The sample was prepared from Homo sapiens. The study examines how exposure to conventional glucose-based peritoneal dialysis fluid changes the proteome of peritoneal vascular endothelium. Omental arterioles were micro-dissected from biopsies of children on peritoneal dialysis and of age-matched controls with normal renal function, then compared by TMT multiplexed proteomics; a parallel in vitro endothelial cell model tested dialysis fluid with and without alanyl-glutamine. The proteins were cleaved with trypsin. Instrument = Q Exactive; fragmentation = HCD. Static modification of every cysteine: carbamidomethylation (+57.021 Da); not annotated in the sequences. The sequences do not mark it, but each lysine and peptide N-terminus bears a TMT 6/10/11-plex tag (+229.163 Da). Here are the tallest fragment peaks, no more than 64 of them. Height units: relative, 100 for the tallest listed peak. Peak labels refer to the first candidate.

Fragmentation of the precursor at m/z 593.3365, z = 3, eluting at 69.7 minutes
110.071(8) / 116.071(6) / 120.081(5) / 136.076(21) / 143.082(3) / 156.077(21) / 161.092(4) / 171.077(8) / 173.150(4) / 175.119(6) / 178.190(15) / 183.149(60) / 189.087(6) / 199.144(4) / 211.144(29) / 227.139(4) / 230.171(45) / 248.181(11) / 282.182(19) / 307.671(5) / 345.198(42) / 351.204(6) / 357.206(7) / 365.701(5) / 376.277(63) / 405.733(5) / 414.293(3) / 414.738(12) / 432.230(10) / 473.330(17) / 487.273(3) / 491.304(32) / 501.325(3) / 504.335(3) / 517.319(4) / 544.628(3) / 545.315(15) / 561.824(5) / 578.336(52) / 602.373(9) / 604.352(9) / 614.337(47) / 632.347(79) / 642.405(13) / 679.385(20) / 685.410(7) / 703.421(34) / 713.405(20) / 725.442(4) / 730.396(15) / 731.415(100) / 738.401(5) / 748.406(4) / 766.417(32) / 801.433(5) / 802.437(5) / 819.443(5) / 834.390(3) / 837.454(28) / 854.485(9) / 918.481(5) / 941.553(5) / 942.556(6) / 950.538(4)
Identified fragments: 161.092 = internal-ST-CO | 171.077 = internal-ST-H2O | 183.149 = internal-PI-CO | 189.087 = internal-ST | 211.144 = internal-PI | 230.171 = tag ion | 282.182 = internal-PIA | 345.198 = b1+ | 376.277 = y1+ | 432.230 = b2+ | 491.304 = y2+ | 517.319 = a3+ | 545.315 = b3+ | 578.336 = y3+ | 604.352 = a4+ | 614.337 = b4-H2O+ | 632.347 = b4+ | 679.385 = y4+ | 703.421 = a5+ | 713.405 = b5-H2O+ | 731.415 = b5+ | 748.406 = y5-H2O+ | 766.417 = y5+ | 819.443 = y6-H2O+ | 837.454 = y6+ | 941.553 = b7+ | 942.556 = b7+ isotope | 950.538 = y7+
Sequence: N[Deamidated]SISVPIASTSDK
Chance of being right: 0.99
Chemical formula: C71[13C]8H134N16[15N]2O27 | Error: +0.1 ppm | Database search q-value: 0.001 | Source protein: Perilipin-1 (PLIN1, O60240) | Species: Homo sapiens | Observed mass: 1776.988 Da | Order taken from the database: none